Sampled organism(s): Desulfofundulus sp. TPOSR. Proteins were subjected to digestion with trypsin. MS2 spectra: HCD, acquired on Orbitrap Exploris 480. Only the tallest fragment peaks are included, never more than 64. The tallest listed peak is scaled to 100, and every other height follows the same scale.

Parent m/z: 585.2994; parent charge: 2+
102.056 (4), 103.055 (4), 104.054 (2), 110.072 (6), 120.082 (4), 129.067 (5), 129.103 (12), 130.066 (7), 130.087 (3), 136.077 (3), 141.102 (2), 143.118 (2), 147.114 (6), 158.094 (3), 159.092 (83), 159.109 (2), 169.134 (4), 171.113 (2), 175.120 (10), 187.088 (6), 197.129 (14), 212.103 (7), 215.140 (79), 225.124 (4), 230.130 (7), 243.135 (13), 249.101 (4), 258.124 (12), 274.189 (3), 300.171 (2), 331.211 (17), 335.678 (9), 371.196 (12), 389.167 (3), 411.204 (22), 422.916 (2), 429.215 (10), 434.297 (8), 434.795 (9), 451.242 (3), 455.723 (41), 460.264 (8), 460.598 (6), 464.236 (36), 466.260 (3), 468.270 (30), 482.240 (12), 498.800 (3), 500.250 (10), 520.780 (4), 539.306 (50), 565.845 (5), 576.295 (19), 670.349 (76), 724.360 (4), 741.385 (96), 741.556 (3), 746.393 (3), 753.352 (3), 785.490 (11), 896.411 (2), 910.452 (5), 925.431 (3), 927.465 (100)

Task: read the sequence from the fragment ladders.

Precursor m/z = 585.2994, charge = 2+, neutral mass = 1168.584 Da.

y ladder as read from the C-terminus, with water plus a proton (19.018) as the base:
y1 175.120: +156.102 = R
y2 274.189: +99.069 = V
y3 331.211: +57.022 = G
y4 468.270: +137.059 = H
y5 539.306: +71.036 = A
y6 670.349: +131.043 = M
y7 741.385: +71.036 = A
y8 927.465: +186.080 = W
Final y -> MH+: 242.13 = a gap that fits E + L/I, or K + N (order open)

From the N-terminus, the b series, with one proton (1.007) as its origin:
b2 243.135: +242.128 = a gap that fits E + L/I, or K + N (order open)
b3 429.215: +186.080 = W
b4 500.250: +71.035 = A
b ion 896.411: +396.161 = an unread stretch
From the final b ion to the whole peptide (MH+ minus water): 255.17 = a gap that fits R + V (order open)

Partial sequence: [242.128]WAMAHGVR.

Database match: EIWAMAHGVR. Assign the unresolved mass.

242.128 = EI (calculated 242.127)
Calculated mass 1168.581 Da; observed 1168.584 Da.

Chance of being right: 99%
Fragment annotation:
a1: 102.056
imm(M): 104.054
imm(H): 110.072
y1-NH3: 158.094
imm(W): 159.092
y1: 175.120
a2: 215.140
b2-H2O: 225.124
int(WA-CO): 230.130
b2: 243.135
int(WA): 258.124
y2: 274.189
int(IW): 300.171
y3: 331.211
y6²⁺: 335.678
y7²⁺: 371.196
int(WAM): 389.167
b3-H2O: 411.204
b3: 429.215
y4-NH3: 451.242
y8-NH3²⁺: 455.723
y8²⁺: 464.236
y4: 468.270
b4-H2O: 482.240
b4: 500.250
y9²⁺: 520.780
y5: 539.306
precursor-H2O²⁺: 576.295
y6: 670.349
y7-NH3: 724.360
y7: 741.385
b8: 896.411
y8: 927.465